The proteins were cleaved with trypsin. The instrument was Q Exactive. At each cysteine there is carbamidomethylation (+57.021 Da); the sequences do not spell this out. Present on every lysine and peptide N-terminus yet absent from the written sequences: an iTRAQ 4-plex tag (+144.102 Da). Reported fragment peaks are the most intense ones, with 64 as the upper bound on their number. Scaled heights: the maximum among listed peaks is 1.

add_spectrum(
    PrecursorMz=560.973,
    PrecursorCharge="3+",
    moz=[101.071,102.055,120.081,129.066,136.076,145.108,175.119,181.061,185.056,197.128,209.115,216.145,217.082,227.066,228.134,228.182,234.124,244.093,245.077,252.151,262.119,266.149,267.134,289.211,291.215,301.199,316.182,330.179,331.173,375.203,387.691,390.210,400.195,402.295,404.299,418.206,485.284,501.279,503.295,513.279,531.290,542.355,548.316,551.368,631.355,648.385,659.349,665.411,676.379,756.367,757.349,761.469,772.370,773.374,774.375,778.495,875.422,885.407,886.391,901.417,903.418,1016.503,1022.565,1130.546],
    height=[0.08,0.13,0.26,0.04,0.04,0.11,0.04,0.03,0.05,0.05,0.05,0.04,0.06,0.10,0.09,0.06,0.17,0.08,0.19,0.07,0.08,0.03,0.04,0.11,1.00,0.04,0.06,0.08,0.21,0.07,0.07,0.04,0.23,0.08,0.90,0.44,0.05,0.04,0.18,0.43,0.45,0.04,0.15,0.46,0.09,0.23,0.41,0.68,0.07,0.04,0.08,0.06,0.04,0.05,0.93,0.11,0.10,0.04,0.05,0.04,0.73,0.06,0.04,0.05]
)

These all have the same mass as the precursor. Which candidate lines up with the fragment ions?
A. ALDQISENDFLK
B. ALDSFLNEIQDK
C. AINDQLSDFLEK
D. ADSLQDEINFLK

D: ADSLQDEINFLK. Matched b and y ion counts: 5 for A, 3 for B, 2 for C and 15 for D.

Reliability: secure
Assignments:
y1 291.215
b6 774.375
y2 404.299
b7 903.418
y4 665.411
y3 551.368
b4 531.290
b3 418.206
b4-H2O 513.279
b5 659.349
F immonium 120.081
b3-H2O 400.195
y4-NH3 648.385
b2 331.173
int(DE) 245.077
a4 503.295
int(NF-CO) 234.124
E immonium 102.055
y5 778.495
whole tag 145.108
a7 875.422
int(DE-H2O) 227.066
a5 631.355
int(IN) 228.134
int(NF) 262.119
b6-NH3 757.349
int(QD) 244.093
Q immonium 101.071
int(INF) 375.203
b8 1016.503
int(DE-CO) 217.082
y5-NH3 761.469
b7-NH3 886.391
b9 1130.546
b1 216.145
a3 390.210
y7 1022.565
b6-H2O 756.367
b7-H2O 885.407